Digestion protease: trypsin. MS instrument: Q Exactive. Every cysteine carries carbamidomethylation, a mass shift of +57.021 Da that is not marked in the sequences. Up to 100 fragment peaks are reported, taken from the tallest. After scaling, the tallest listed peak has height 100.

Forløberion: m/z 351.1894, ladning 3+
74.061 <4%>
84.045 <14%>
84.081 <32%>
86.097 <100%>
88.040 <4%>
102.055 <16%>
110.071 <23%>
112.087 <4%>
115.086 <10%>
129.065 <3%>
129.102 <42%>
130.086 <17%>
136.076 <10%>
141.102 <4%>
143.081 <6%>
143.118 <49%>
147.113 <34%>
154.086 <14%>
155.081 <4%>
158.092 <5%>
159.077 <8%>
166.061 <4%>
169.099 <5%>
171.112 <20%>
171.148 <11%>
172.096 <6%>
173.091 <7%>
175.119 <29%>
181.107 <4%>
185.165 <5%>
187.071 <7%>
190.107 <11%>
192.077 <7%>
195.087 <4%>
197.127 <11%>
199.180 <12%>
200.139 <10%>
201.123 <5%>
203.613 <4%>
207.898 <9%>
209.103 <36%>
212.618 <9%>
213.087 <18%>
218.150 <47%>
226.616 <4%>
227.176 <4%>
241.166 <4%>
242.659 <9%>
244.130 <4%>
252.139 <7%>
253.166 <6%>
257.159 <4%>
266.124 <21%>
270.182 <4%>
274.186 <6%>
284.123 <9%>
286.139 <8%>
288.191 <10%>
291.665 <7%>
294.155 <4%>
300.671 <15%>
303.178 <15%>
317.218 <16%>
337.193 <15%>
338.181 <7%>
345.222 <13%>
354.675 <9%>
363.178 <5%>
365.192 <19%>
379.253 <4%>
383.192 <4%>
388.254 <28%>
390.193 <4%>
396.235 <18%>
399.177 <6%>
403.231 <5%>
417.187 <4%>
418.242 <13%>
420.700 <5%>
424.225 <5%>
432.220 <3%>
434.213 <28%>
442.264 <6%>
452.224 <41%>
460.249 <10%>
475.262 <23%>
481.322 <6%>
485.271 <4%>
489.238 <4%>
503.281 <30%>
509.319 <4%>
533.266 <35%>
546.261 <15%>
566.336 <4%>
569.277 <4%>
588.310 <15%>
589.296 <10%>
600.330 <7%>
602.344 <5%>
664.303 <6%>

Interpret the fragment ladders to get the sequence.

The precursor at m/z 351.1894, charge 3+, has a neutral mass of 1050.546 Da.

y ladder from the C-terminus, baseline water + proton = 19.018:
y1 147.113: +128.095 = K
y2 218.150: +71.037 = A
y3 317.218: +99.068 = V
y4 388.254: +71.036 = A
y5 503.281: +115.027 = D
y6 600.330: +97.049 = P
End of the y ladder to MH+: 451.22 = an unassigned stretch

b ions: N-terminus first, starting mass one proton (1.007):
b2 209.103: +208.096 = tentatively A + H, order unknown
b3 266.124: +57.021 = G
b4 365.192: +99.068 = V
b5 452.224: +87.032 = S
b7 664.303: +212.079 = tentatively D + P, order unknown

Result: <gap 208.096>GVSPDAVAK, incomplete where a mass is shown.

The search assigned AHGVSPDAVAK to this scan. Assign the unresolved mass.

Gap 208.096 -> AH (208.096)
Calculated mass 1050.546 Da; observed 1050.546 Da.

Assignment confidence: 0.99
Assignments: 147.11 = y1, 74.06 = y1++, 218.15 = y2, 317.22 = y3, 388.25 = y4, 503.28 = y5, 600.33 = y6, 300.67 = y6++, 209.10 = b2, 266.12 = b3, 365.19 = b4, 452.22 = b5, 226.62 = b5++, 664.30 = b7, 129.10 = y1-H2O, 130.09 = y1-NH3, 200.14 = y2-H2O, 201.12 = y2-NH3, 485.27 = y5-H2O, 291.67 = y6-H2O++, 434.21 = b5-H2O, 181.11 = a2, 244.13 = int. GVS, 284.12 = int. PDA, 286.14 = int. DAV, 294.16 = int. HGV, 383.19 = int. PDAV, 84.08 = imm(K-NH3), 88.04 = imm(D), 110.07 = imm(H)